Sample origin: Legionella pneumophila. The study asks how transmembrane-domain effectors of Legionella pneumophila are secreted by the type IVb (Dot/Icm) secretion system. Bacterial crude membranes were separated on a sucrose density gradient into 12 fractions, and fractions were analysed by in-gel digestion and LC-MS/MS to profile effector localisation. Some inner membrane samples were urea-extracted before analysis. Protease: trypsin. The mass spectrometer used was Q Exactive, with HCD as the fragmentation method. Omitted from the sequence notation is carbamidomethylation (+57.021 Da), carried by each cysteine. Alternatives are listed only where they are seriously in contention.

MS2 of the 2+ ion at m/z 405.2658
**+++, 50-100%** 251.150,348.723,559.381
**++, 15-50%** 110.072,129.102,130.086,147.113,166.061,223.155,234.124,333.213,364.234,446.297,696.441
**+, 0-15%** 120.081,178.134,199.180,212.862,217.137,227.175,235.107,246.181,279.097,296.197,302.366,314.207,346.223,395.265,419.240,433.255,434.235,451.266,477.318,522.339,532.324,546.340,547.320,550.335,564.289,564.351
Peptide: IHLISVK - 0.99
PTMs: none
Theoretical neutral mass: 808.5171 Da
Precursor error: -0.0 ppm
Cleavages seen: 6 of 6
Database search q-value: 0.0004
Measured neutral mass: 808.517 Da
Stretches of unproven order: none
Fragment ions: 147.113 is y1, 246.181 is y2, 333.213 is y3, 446.297 is y4, 559.381 is y5, 696.441 is y6, 348.723 is y6++, 251.150 is b2, 364.234 is b3, 477.318 is b4, 564.351 is b5, 129.102 is y1-H2O, 130.086 is y1-NH3, 346.223 is b3-H2O, 546.340 is b5-H2O, 223.155 is a2, 199.180 is internal LI-CO, 227.175 is internal LI, 296.197 is internal LIS-H2O, 314.207 is internal LIS, 451.266 is internal HLIS, 110.072 is imm(H)